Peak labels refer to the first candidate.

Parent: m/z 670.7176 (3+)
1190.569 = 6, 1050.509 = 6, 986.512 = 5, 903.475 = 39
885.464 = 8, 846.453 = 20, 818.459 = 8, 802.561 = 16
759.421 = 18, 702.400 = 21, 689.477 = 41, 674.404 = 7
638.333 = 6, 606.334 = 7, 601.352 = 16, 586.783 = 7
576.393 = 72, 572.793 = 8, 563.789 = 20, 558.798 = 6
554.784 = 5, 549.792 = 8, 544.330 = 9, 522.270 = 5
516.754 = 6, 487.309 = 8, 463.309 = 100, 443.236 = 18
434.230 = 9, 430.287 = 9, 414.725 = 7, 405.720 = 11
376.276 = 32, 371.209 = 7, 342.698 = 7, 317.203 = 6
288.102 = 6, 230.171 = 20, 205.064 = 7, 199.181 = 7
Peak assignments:
int(GM(+15.99)) 205.06
cleaved tag 230.17
b1 317.20
y1 376.28
b2 430.29
y2 463.31
b3 487.31
b4 544.33
y3 576.39
b5 601.35
a6 674.40
y4 689.48
b6 702.40
b7 759.42
y5 802.56
a8 818.46
b8 846.45
b9-H2O 885.46
b9 903.48
b10-CH4SO 986.51
b10 1050.51
b12-H2O 1190.57
Call: (+229.16)-SLGGGTGSGM(+15.99)GTLLISK(+229.16)
Estimated confidence: 99%
Chemical formula: C80[13C]8H154N20[15N]2O28S; Precursor mass error: +3.8 ppm; Cleavages seen: 15 of 16; Specificity: one end was not made by the enzyme

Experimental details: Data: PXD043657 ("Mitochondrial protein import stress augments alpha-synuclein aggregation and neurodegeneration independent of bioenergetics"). Species: Mus musculus. Conditions of this sample: material: spinal cord, Triton X-100 insoluble fraction; extract: 0.5% Triton X-100 insoluble fraction. The digesting enzyme was trypsin. The instrument was Orbitrap Fusion Lumos.